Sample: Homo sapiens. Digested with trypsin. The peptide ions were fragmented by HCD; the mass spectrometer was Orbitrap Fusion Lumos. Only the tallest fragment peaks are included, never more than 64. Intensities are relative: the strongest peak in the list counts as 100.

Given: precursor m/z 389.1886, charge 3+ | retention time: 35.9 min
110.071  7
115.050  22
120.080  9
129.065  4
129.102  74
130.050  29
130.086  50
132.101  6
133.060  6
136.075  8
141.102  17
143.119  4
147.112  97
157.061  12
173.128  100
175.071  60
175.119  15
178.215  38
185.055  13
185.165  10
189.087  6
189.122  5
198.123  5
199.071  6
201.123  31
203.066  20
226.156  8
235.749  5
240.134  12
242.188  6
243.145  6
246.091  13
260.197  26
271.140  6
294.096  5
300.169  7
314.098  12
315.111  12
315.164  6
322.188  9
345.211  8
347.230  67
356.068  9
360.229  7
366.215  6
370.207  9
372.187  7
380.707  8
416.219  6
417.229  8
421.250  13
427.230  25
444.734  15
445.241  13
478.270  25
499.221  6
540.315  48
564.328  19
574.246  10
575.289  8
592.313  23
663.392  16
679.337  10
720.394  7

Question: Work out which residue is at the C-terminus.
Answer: It is lysine (K).

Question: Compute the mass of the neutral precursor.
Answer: Result 1164.544 Da; calc: (m/z − 1.00728) × 3.

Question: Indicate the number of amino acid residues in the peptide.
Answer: Peptide length = 9 residues.

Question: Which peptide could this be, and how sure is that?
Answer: DSEK(+114.04)NMSIK
Conf.: firm

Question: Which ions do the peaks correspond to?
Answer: 147.112 y1, 260.197 y2, 347.230 y3, 478.270 y4, 592.313 y5, 203.066 b2, 574.246 b4, 129.102 y1-H2O, 130.086 y1-NH3, 242.188 y2-H2O, 575.289 y5-NH3, 185.055 b2-H2O, 314.098 b3-H2O, 175.071 a2

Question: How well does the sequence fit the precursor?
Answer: The m/z calculates to 389.1888, so the error is -0.4 ppm.

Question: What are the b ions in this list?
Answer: b2 and b4.

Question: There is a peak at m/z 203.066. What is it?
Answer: mz=203.066; ion=b2; description=the first 2 residues (DS), charge 1+

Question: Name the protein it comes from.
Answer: 26S proteasome regulatory subunit 8 (PSMC5, P62195), residues 394 to 402.